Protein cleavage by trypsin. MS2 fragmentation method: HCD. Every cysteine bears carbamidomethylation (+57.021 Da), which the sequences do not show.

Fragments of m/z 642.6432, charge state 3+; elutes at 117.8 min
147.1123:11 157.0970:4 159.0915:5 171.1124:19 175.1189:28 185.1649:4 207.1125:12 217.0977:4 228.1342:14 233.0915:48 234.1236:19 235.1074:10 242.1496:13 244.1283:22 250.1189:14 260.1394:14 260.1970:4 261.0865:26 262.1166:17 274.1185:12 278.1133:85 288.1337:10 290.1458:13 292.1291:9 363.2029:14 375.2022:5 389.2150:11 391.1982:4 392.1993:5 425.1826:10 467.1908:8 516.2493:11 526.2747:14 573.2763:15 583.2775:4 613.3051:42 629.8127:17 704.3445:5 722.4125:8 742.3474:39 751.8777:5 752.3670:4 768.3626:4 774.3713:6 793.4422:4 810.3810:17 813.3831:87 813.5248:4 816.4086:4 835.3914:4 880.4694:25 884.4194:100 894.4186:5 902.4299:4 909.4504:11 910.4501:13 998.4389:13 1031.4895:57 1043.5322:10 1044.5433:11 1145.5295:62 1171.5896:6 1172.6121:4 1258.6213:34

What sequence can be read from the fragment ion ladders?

For precursor m/z 642.6432 and charge 3+: neutral mass 1924.908 Da.

Take water plus a proton (19.018) as the start and read the y series from the C-terminus:
y1 175.1189: +156.1011 = R
y2 290.1458: +115.0269 = D
y3 389.2150: +99.0692 = V
y4 526.2747: +137.0597 = H
y5 613.3051: +87.0304 = S
y6 742.3474: +129.0423 = E
y7 813.3831: +71.0357 = A
y8 884.4194: +71.0363 = A
y9 1031.4895: +147.0701 = F
y10 1145.5295: +114.0400 = N
y11 1258.6213: +113.0918 = L/I
From the last y ion to the whole peptide (MH+): 667.29 = an open gap

b ions in order from the N-terminus, measured from a proton (1.007):
b2 278.1133: +277.1060 = a gap that fits N + Y (order open)
b3 425.1826: +147.0693 = F

Given the precursor mass, the b ion at 425.1826 and the y ion at 1258.6213 break bonds that are 243.12 apart: a gap that fits D + K, or G + W, or R + S (order open)

What the steps support is <gap 277.1060>F<gap 243.12>LNFAAESHVDR; they leave the rest open. I and L are not distinguished.

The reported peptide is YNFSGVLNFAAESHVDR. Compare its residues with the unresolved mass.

YN accounts for the 277.1060 gap (calc. 277.106).
SGV accounts for the 243.12 gap (calc. 243.122).
Its calculated mass is 1924.907 Da, and the precursor gives 1924.908.

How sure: confident
Peak annotations:
internal GV 157.0970
y1 175.1189
internal FS-CO 207.1125
internal FS-H2O 217.0977
internal LN 228.1342
internal NF-CO 234.1236
internal FS 235.1074
internal SGV 244.1283
a2 250.1189
b2-NH3 261.0865
internal NF 262.1166
internal FSG-H2O 274.1185
b2 278.1133
y2 290.1458
internal FSG 292.1291
internal LNF 375.2022
y3 389.2150
internal FSGV 391.1982
b3 425.1826
y9²⁺ 516.2493
y4 526.2747
y10²⁺ 573.2763
y5 613.3051
y11²⁺ 629.8127
y6 742.3474
b15-NH3²⁺ 810.3810
y7 813.3831
y8 884.4194
y9 1031.4895
y10 1145.5295
y11 1258.6213